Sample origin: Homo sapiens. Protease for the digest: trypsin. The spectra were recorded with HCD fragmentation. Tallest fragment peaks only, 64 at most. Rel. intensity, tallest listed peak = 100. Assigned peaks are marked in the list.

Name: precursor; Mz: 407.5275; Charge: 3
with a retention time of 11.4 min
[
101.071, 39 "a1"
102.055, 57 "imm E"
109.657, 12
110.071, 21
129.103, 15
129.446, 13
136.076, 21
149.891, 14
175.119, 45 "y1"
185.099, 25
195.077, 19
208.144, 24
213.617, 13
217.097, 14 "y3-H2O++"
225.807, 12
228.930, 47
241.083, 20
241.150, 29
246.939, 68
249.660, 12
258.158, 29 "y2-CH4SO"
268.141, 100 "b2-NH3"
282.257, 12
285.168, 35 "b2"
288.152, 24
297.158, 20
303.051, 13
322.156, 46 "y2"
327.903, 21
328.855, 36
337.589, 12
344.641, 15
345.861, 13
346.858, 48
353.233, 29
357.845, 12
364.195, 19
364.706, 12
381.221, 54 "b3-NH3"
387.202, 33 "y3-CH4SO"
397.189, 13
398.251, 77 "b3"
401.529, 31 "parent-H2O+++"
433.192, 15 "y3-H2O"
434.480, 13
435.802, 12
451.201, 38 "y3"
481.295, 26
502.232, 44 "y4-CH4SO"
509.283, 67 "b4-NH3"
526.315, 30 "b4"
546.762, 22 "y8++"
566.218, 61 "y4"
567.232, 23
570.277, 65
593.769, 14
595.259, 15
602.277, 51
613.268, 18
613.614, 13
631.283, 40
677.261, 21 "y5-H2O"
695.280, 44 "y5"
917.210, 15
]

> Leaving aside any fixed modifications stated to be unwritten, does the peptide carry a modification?
Yes. The peptide carries the following: oxidation on M8.

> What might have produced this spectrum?
QRLQEDEM(+15.99)R (secure, 99%)

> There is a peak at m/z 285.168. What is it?
Peak m/z 285.168 -> b2: the first 2 residues (QR), charge 1+.